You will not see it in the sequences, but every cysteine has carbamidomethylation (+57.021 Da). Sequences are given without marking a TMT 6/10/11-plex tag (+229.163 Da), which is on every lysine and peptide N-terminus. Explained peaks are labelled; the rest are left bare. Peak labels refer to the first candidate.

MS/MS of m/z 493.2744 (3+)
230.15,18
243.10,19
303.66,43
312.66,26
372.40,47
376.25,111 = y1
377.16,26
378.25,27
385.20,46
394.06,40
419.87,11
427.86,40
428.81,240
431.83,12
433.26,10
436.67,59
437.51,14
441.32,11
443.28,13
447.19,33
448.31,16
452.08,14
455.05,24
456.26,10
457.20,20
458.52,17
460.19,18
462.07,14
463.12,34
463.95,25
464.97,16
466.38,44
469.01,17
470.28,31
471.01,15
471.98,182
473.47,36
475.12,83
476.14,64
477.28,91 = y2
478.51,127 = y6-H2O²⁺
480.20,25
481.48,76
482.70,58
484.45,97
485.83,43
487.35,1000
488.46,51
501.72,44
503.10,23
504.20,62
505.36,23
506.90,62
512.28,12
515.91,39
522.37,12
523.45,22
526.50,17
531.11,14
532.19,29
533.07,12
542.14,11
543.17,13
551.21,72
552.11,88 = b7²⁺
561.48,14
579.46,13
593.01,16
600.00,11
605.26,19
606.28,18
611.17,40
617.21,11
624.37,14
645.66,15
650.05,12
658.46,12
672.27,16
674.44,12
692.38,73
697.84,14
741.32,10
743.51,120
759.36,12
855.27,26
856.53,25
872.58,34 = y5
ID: M(+15.99)QTFFTTK - low; else M(+15.99)HNIMMVK - very low
The fragments do not clearly separate these candidates.
Neutral mass: 1476.801 Da

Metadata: Organisms in this study: Homo sapiens and Mus musculus. Conditions of this sample: material: hippocampus; tmt channels: Ubqln2 knockout and wild type littermates mixed; method: TMT10-plex SPS-MS3, Orbitrap Fusion; fraction: 1. The sample was digested using trypsin. Fragmentation by CID. Fragments were measured at unit resolution, so match them within 0.5 m/z.